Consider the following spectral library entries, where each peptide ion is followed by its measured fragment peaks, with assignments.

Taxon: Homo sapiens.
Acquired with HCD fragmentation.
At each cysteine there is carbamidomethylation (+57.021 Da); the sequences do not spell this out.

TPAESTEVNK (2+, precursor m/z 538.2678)
127.09=10
129.10=58 [y1-H2O]
130.09=27 [y1-NH3]
141.10=48 [internal PA-CO]
147.11=31 [y1]
149.04=12
153.10=11
155.08=12
168.08=15
169.10=43 [internal PA]
171.11=72 [a2]
173.09=10 [internal AE-CO]
173.13=24
175.12=34
181.10=9 [b2-H2O]
199.11=46 [b2]
201.09=10 [internal AE]
209.09=16
226.12=30
234.14=10
235.12=9
242.11=18
244.13=18 [y2-NH3]
252.13=12 [b3-H2O]
261.16=60 [y2]
262.15=22
270.14=34 [b3]
272.17=10
276.10=12
281.05=20
282.05=12
283.05=27
298.14=27 [internal PAE]
300.12=11 [internal EST-H2O]
301.06=15
317.19=10
318.13=10 [internal EST]
331.20=19
333.67=11
338.66=9
341.22=11
360.22=32 [y3]
382.19=11
385.17=10 [internal PAES]
399.19=17 [b4]
417.04=19
445.23=11
445.25=13
487.74=60 [y9++]
518.21=9
529.27=13
544.32=12
590.32=18 [y5]
605.31=11
615.26=14 [internal PAESTE]
677.35=54 [y6]
698.30=10 [b7-H2O]
704.35=17
763.39=34
788.38=13 [y7-H2O]
806.39=70 [y7]
815.39=21 [b8]
877.43=100 [y8]
974.48=11 [y9]
How sure: confident, 99%

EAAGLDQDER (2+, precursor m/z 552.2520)
110.06=1
115.09=2 [internal AA-CO]
128.07=1
129.07=2 [internal AG]
129.10=2
143.08=1 [internal AA]
143.12=13 [internal GL-CO]
155.08=14
156.08=1
158.09=2 [y1-NH3]
171.11=5 [internal GL]
173.09=29 [a2]
175.12=16 [y1]
183.08=13 [b2-H2O]
195.08=1
200.10=1 [internal AAG]
201.09=22 [b2]
226.12=14
229.12=2 [internal LD]
242.15=4 [internal AGL]
244.09=2 [internal DQ]
254.11=26 [b3-H2O]
266.11=3
269.12=1
272.12=1 [b3]
283.14=8
286.15=5
287.14=3 [y2-NH3]
304.16=55 [y2]
311.13=32 [b4-H2O]
329.14=1 [b4]
331.64=1 [y5++]
357.18=4 [internal LDQ]
359.12=2 [internal DQD]
379.20=1
388.18=3 [y6++]
396.22=6
402.16=1 [y3-NH3]
414.23=2
416.69=1 [y7++]
419.19=13 [y3]
424.22=2 [b5-H2O]
452.21=4 [y8++]
454.97=1
529.23=4 [y4-H2O]
530.22=10 [y4-NH3]
534.24=1
547.16=1
547.25=37 [y4]
583.25=1
627.24=2
644.26=4 [y5-H2O]
645.25=8 [y5-NH3]
662.27=100 [y5]
743.32=1
775.36=19 [y6]
814.37=2 [y7-H2O]
815.36=3
832.38=53 [y7]
891.36=3
903.41=38 [y8]
974.45=3 [y9]
1004.44=2
How sure: confident, 99%

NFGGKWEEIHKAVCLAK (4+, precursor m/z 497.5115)
110.07=50 [H immonium]
120.08=100 [F immonium]
129.10=79 [y1-H2O]
130.06=23
130.09=16 [y1-NH3]
132.08=4
133.04=6 [C(cam) immonium]
136.08=23
143.12=6
147.11=23 [y1]
159.08=5
159.09=31 [W immonium]
159.11=4
170.06=6
175.09=6
175.12=9
186.12=5 [internal GK]
187.09=5
199.18=4
203.10=7
217.10=7
218.15=6 [y2]
226.12=6
228.13=5
231.10=7
234.12=22 [a2]
246.18=6
251.15=5 [internal IH]
260.20=6
324.14=4
357.21=4
372.15=5
417.66=16
439.21=4
447.72=11
460.20=4
463.76=10 [y8++]
473.31=4
474.20=4
479.23=4
489.24=4
490.26=8
504.26=4 [b5]
520.31=4 [y9++]
542.78=8
546.32=4
560.34=7
574.78=6
575.97=9 [y15+++]
576.31=11 [y10-NH3++]
599.33=12
616.32=4
625.34=6
631.33=4
649.35=5 [y11++]
661.37=9 [y6]
676.37=5
706.35=9
724.32=4
742.39=11 [y12++]
746.40=5
777.39=23
789.47=7 [y7]
924.46=7
How sure: confident, 99%

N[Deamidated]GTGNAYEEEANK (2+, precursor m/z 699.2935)
117.87=4
127.05=8
129.10=32 [y1-H2O]
130.09=5 [y1-NH3]
136.08=6 [Y immonium]
141.07=4 [internal GT-H2O]
145.50=5
147.11=5 [y1]
155.41=5
159.08=5 [internal GT]
172.07=7 [internal GN]
173.06=8 [b2]
180.76=4
210.09=9
221.86=5
226.12=12
228.10=12
256.09=6 [b3-H2O]
259.09=5 [internal EE]
261.15=26 [y2]
274.10=14 [b3]
274.19=10
293.11=7 [internal YE]
313.11=8 [b4-H2O]
332.19=38 [y3]
344.16=6 [internal TGNA]
371.78=6
382.13=7
388.13=9
400.15=9
410.13=37
422.15=7
427.15=8 [b5-H2O]
428.14=42 [b5-NH3]
461.24=27 [y4]
462.20=6
499.18=14 [b6-NH3]
516.20=7 [b6]
545.72=7
571.26=6
585.33=21
590.28=46 [y5]
676.81=8
708.03=10
719.31=61 [y6]
882.39=100 [y7]
953.42=69 [y8]
1067.47=10 [y9]
1124.48=37 [y10]
How sure: confident, 99%

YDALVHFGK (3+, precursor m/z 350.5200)
110.07=16 [H immonium]
119.05=14
120.08=14 [F immonium]
129.10=12 [y1-H2O]
130.09=6 [y1-NH3]
136.08=100 [Y immonium]
141.07=5
147.04=11
147.11=17 [y1]
157.13=13 [internal AL-CO]
159.08=20 [internal DA-CO]
166.06=1
175.12=2
185.13=7 [internal AL]
185.17=28 [internal LV-CO]
186.12=1 [y2-H2O]
187.07=14 [internal DA]
204.13=22 [y2]
205.10=1 [internal FG]
207.11=2
213.16=5 [internal LV]
220.11=2
223.11=1
233.09=11
237.14=9 [internal VH]
244.64=16 [y4++]
245.07=4
251.10=8 [a2]
254.15=1
257.14=9 [internal HF-CO]
263.08=2
267.15=2
274.98=1
279.10=8 [b2]
284.01=7
284.48=2
285.14=23 [internal HF]
294.17=11 [y5++]
300.16=8 [internal DAL]
308.99=2
324.15=2
333.19=2 [y3-H2O]
342.16=2 [internal HFG]
360.17=4
370.15=2
384.20=10 [internal VHF]
386.23=7 [y7++]
403.23=2
404.23=4
421.26=1 [internal ALVH]
443.74=6 [y8++]
470.25=9 [y4-H2O]
488.26=57 [y4]
488.33=2
497.29=2 [internal LVHF]
536.29=2
551.31=4
552.30=1
569.32=4
572.33=1
587.33=39 [y5]
700.42=15 [y6]
702.43=1
985.79=1
How sure: confident, 99%

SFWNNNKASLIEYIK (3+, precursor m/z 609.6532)
110.07=16
120.08=41 [F immonium]
129.10=29 [y1-H2O]
130.06=9
130.09=9 [y1-NH3]
132.08=5
133.04=2
136.08=19 [Y immonium]
144.08=3
147.11=18 [y1]
157.13=3
159.09=44 [W immonium]
159.11=5
162.09=9
170.06=10
171.15=6
173.13=4 [internal SL-CO]
175.09=3
175.12=4
185.13=3
187.09=3
187.11=3
199.18=2
201.12=2 [internal SL]
207.11=100 [a2]
226.12=3
229.09=3 [internal NN]
235.11=11 [b2]
242.19=2 [y2-H2O]
243.13=2 [internal IE]
244.16=3
246.12=2
249.16=3
251.15=4
260.20=9 [y2]
270.11=2
274.12=2
275.21=2
284.10=4
284.14=2
293.11=2 [internal EY]
301.13=4 [internal WN]
355.07=6
400.23=2
406.19=3 [internal IEY]
423.26=7 [y3]
525.24=2 [b9++]
552.30=7 [y4]
582.85=3
588.79=3
632.29=2
646.86=3 [y11++]
665.39=7 [y5]
671.43=2
695.37=3 [y12-NH3++]
703.88=8 [y12++]
711.32=2
778.47=3 [y6]
788.41=6 [y13-NH3++]
796.92=11 [y13++]
865.50=10 [y7]
936.54=12 [y8]
1064.63=2 [y9]
1170.59=2
How sure: confident, 99%